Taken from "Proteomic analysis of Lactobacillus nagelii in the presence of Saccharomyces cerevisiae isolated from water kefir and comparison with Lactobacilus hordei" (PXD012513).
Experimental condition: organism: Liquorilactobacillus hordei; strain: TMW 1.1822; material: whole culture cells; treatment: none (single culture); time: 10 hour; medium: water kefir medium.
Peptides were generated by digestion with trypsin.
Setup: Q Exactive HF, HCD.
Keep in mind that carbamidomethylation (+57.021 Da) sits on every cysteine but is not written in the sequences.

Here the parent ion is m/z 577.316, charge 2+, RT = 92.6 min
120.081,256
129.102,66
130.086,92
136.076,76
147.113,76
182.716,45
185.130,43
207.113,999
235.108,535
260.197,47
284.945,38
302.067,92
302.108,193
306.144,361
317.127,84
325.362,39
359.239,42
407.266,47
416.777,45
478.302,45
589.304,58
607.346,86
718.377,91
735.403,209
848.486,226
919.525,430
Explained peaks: [(120.08, "F immonium"), (129.10, "y1-18"), (130.09, "y1-17"), (147.11, "y1"), (207.11, "a2"), (235.11, "b2"), (260.20, "y2"), (306.14, "b3"), (407.27, "y3"), (478.30, "y4"), (607.35, "y5"), (718.38, "y6-17"), (735.40, "y6"), (848.49, "y7"), (919.53, "y8")]
Proposed peptides:
1. SFALQEAFLK, 0.99
Formula: C55H84N12O15
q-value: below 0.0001
Taxon: Liquorilactobacillus hordei